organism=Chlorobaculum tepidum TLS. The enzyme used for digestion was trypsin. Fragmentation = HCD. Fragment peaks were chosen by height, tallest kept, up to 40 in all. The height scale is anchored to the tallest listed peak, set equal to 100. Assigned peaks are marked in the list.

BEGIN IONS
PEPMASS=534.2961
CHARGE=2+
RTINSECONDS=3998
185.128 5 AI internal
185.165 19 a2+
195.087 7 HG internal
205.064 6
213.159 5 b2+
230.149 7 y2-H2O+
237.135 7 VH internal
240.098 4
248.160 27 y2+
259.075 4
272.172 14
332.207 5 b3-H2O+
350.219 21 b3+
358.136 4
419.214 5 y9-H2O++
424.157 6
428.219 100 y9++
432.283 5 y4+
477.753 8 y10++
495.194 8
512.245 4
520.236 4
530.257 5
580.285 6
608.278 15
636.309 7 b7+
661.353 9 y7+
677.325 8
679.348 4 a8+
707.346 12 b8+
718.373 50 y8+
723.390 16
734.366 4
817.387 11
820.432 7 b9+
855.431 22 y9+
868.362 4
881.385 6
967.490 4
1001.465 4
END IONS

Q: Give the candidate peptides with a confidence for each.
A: IVHGGGDAITK (0.99)

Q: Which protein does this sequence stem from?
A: Acetylglutamate kinase (argB, P59297), residues 51 to 61.

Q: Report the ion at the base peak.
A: What appears at m/z 428.219 is y9++, namely the last 9 residues (HGGGDAITK), charge 2+.

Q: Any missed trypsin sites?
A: The peptide contains none.

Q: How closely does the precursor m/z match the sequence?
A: By calculation the m/z is 534.2958, which means an error of +0.5 ppm.